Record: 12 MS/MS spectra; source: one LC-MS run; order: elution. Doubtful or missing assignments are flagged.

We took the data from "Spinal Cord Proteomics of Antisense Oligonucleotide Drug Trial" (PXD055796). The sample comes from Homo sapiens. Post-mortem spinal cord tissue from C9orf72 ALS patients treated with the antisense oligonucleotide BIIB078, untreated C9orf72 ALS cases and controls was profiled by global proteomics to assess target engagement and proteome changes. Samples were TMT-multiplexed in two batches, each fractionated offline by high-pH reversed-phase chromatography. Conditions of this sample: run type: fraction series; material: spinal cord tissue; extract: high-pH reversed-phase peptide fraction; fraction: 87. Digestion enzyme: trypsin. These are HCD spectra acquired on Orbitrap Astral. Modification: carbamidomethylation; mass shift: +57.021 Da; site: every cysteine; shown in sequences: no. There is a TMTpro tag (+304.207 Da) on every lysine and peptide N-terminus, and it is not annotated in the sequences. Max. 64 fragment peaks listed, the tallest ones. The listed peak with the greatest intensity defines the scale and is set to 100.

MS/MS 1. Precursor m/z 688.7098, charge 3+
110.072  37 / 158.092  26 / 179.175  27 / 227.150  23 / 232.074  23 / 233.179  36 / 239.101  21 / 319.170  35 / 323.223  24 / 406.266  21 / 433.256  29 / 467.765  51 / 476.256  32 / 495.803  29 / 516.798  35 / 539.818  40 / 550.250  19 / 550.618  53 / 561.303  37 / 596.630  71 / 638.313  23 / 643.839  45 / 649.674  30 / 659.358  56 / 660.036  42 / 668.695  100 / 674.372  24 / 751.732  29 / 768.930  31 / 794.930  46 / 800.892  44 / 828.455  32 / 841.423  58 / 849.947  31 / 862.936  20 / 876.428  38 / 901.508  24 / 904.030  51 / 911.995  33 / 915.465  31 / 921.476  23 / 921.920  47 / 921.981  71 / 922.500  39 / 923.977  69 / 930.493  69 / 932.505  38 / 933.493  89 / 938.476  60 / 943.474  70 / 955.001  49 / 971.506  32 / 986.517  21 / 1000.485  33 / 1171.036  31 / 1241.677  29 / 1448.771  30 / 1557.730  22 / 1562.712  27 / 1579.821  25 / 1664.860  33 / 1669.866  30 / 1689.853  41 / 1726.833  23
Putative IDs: no peptide assigned

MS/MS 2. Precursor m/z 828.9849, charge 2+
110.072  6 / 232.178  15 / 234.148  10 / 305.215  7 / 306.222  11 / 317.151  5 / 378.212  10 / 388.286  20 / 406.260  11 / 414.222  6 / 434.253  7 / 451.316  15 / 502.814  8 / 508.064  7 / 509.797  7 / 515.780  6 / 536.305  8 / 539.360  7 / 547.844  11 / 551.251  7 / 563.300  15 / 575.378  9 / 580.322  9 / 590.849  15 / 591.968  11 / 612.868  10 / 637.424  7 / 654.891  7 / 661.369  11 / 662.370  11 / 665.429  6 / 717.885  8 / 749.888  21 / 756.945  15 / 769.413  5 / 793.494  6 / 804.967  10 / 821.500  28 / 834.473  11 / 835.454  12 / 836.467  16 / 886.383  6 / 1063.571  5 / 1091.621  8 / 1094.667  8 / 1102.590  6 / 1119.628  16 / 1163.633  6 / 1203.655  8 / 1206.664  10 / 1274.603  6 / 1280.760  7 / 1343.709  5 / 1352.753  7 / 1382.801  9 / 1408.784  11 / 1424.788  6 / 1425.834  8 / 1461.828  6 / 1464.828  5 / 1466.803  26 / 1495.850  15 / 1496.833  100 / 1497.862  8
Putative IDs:
1. EEIQTLTSK, 0.25
Annotation: y1 = 451.316; y7 = 1094.667; y7^2+ = 547.844; b1 = 434.253; b2 = 563.300; b7 = 1119.628; b8 = 1206.664; b7-17 = 1102.590; a1 = 406.260; a7 = 1091.621; intact tag = 305.215

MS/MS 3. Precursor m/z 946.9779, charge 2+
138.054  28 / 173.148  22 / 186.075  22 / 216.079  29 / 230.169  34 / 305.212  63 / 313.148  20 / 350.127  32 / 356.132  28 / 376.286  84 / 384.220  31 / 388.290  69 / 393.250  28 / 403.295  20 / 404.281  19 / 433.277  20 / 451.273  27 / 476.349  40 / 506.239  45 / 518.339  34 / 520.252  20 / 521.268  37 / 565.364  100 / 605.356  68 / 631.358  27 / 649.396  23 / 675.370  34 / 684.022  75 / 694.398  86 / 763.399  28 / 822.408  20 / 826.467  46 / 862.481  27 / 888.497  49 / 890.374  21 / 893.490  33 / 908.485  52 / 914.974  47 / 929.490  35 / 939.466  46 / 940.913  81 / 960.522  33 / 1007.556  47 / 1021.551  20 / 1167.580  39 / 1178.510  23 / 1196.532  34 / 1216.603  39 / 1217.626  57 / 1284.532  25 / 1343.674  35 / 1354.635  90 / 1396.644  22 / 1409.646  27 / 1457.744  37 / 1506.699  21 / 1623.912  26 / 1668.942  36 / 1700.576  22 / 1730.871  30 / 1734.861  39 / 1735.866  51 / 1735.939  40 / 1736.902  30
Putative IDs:
1. VNSGCVM[+15.9949]MENK, 0.60
2. VNSGCVMM[+15.9949]ENK, 0.40
These differ only in where the modification sits.
Taxon: Homo sapiens
Annotation (top candidate): y2 = 565.364; y3 = 694.398; b1 = 404.281; b3 = 605.356; b5 = 822.408; y5-64 = 908.485; y7-64 = 1167.580; a1 = 376.286; parent-64^2+ = 914.974; intact tag = 305.212

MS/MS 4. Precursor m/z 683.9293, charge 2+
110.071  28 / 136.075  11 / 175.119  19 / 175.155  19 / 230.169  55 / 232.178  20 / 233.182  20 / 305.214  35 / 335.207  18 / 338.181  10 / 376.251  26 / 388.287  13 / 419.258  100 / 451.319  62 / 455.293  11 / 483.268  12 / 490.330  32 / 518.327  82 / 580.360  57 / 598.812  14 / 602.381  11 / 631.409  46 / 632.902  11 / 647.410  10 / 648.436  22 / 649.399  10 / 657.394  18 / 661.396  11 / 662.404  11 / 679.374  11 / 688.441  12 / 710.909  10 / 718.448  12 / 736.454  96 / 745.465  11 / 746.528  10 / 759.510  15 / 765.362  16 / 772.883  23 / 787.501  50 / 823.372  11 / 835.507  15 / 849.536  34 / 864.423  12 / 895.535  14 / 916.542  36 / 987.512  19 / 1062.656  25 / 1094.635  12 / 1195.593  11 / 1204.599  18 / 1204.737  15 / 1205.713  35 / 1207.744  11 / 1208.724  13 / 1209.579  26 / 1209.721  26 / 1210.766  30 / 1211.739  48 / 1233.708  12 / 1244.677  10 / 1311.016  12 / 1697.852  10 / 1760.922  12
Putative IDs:
1. AAAISTPK, 0.50
Annotation: y1 = 451.319; y4 = 736.454; y5 = 849.536; b1 = 376.251; b3 = 518.327; b4 = 631.409; b5 = 718.448; b7 = 916.542; a3 = 490.330; intact tag = 305.214

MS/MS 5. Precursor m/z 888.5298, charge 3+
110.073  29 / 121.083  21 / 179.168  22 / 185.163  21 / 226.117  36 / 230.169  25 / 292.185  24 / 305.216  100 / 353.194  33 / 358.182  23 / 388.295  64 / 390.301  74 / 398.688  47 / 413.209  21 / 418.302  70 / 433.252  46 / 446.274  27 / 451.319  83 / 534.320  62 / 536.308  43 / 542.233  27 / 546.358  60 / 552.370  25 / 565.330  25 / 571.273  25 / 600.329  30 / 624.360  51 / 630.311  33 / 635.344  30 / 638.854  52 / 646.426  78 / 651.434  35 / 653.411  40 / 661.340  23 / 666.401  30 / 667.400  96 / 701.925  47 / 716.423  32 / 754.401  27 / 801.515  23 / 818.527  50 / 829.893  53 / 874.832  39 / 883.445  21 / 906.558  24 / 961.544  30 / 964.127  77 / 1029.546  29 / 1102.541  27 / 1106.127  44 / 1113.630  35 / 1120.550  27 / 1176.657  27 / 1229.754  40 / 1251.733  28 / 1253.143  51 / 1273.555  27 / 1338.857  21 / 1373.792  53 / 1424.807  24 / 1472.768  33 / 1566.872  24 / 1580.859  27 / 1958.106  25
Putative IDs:
1. IQPEEKPVEVSPAVTK, 0.90
Precursor error: -1.9 ppm
Backbone bonds with an ion: 7 of 15
Taxon: Homo sapiens
Annotation: y1 = 451.319; y2 = 552.370; y3 = 651.434; y6 = 906.558; b1 = 418.302; b2 = 546.358; b6^2+ = 667.400; y5-18 = 801.515; a1 = 390.301; intact tag = 305.216

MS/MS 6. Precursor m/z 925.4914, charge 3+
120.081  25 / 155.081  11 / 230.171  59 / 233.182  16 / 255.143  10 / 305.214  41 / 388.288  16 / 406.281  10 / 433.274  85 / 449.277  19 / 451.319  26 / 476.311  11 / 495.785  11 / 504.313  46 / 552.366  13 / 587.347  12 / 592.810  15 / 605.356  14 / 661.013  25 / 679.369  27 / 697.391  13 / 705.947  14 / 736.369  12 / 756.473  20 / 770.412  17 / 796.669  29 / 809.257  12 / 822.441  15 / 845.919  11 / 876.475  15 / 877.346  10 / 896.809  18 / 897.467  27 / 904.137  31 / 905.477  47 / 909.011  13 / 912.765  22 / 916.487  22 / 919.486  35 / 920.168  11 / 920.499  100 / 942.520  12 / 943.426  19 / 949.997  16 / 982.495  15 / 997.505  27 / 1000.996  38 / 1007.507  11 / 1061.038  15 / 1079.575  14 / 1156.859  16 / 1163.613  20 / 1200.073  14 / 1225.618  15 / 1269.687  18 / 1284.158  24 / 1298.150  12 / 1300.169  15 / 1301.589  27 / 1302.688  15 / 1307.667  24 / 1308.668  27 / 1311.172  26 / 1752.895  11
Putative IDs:
1. QATVGDINTERPGM[+15.9949]LDFTGK, 0.90
Precursor error: -1.5 ppm
Backbone bonds with an ion: 7 of 19
Taxon: Homo sapiens
Annotation: y1 = 451.319; y14^2+ = 949.997; y15^2+ = 1007.507; b1 = 433.274; b2 = 504.313; b3 = 605.356; b6 = 876.475; b13^2+ = 822.441; b3-18 = 587.347; b16-18^2+ = 1000.996; a2 = 476.311; parent-18^3+ = 919.486; imm. F = 120.081; intact tag = 305.214

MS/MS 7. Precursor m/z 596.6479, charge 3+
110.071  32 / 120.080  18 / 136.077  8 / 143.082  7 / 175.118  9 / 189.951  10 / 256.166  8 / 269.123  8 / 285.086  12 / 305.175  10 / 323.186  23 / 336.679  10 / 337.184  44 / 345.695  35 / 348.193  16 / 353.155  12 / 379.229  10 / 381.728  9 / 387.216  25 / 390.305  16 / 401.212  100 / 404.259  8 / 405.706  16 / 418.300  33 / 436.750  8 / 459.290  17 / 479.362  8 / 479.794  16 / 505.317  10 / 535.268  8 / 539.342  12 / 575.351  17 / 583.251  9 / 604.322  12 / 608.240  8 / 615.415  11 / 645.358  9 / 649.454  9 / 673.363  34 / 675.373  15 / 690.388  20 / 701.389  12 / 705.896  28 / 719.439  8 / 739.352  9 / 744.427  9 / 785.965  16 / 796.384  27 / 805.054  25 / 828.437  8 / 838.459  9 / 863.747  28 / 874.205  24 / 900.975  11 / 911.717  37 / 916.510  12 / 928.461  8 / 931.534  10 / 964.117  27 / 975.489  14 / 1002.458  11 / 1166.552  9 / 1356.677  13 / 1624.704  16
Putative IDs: unidentified

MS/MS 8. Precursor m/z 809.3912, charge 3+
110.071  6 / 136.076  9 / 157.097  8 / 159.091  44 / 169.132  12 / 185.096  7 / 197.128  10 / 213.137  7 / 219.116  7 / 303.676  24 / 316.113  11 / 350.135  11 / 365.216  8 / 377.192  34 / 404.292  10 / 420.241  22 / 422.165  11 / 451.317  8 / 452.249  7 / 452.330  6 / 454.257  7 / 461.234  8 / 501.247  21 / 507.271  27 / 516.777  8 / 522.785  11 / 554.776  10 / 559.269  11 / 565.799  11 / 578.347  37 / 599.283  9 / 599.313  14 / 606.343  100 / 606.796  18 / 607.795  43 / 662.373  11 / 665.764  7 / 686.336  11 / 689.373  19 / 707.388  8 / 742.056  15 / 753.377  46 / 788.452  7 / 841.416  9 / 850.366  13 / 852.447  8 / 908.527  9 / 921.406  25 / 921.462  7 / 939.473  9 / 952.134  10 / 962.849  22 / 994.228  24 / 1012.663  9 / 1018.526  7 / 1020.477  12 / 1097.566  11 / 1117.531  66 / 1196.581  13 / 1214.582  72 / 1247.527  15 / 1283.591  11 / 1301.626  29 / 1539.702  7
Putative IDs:
1. DSVM[+15.9949]VSWSPPVASFDYYR, 0.99
Precursor error: -2.8 ppm
Backbone bonds with an ion: 13 of 17
Taxon: Homo sapiens
Annotation: y3 = 501.247; y6 = 850.366; y7 = 921.406; y8 = 1020.477; y9 = 1117.531; y9^2+ = 559.269; y10 = 1214.582; y10^2+ = 607.795; y11 = 1301.626; b1 = 420.241; b2 = 507.271; b3 = 606.343; b4 = 753.377; b5 = 852.447; b6 = 939.473; y10-18 = 1196.581; y10-17^2+ = 599.283; y11-18 = 1283.591; b5-64 = 788.452; b6-18 = 921.462; a3 = 578.347; int(PV-28) = 169.132; int(PV) = 197.128; int(SFD) = 350.135; int(PPVA) = 365.216; int(PPVAS) = 452.249; imm. Y = 136.076; imm. W = 159.091

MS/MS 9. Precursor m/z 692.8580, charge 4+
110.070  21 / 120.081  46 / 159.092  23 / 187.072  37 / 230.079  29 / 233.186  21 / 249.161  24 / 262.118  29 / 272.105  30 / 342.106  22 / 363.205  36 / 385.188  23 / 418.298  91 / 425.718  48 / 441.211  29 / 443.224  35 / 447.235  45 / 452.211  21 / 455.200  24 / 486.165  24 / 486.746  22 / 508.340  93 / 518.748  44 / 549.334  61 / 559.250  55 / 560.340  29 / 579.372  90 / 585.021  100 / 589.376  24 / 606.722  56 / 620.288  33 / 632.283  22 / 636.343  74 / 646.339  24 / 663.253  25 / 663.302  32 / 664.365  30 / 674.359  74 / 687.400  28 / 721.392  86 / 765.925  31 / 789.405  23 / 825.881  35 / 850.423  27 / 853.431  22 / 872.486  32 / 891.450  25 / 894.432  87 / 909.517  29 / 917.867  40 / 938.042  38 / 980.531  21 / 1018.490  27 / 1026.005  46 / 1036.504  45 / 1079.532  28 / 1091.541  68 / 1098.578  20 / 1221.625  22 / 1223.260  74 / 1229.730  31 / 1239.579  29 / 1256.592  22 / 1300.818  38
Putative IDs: none found

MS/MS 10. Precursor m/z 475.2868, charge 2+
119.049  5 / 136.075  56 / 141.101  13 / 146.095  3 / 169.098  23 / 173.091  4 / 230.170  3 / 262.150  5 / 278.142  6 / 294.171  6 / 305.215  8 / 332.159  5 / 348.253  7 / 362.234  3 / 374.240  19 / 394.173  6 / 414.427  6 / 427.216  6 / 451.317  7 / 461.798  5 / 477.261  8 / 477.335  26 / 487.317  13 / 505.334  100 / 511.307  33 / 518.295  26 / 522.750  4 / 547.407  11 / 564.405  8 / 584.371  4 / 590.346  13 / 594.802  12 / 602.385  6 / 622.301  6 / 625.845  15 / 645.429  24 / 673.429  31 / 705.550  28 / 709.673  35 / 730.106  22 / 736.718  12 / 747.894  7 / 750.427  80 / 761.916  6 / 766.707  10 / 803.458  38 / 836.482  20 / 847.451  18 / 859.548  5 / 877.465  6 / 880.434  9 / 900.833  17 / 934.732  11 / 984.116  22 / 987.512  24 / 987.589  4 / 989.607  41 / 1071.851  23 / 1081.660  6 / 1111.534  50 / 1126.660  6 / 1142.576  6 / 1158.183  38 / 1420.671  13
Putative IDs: no peptide assigned

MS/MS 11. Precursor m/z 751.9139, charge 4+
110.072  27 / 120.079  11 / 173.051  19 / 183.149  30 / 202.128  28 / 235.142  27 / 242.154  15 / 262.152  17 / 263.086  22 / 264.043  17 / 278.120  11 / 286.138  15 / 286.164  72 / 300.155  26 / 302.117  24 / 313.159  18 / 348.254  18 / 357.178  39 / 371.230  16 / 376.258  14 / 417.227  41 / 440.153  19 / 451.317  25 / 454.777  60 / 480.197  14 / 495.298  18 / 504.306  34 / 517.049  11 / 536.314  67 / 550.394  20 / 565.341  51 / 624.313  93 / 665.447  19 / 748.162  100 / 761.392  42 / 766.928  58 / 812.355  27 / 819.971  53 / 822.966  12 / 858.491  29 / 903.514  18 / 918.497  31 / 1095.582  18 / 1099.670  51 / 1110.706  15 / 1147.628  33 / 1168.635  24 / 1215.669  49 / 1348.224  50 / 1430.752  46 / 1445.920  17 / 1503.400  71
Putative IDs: unknown

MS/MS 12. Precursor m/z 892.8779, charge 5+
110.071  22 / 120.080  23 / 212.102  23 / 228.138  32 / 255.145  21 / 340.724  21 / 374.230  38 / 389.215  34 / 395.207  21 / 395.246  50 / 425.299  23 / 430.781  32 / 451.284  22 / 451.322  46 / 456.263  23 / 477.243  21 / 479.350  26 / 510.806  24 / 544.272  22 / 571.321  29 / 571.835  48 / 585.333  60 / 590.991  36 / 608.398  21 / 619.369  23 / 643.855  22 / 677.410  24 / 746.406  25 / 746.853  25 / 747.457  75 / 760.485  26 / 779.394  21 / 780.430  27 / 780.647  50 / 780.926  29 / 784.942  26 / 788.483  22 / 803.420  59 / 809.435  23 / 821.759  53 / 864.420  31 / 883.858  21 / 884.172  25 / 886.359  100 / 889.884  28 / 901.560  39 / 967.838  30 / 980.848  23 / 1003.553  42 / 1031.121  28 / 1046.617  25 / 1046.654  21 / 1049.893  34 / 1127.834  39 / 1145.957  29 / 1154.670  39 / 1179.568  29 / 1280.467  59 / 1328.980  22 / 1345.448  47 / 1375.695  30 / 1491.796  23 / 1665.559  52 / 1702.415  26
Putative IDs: unknown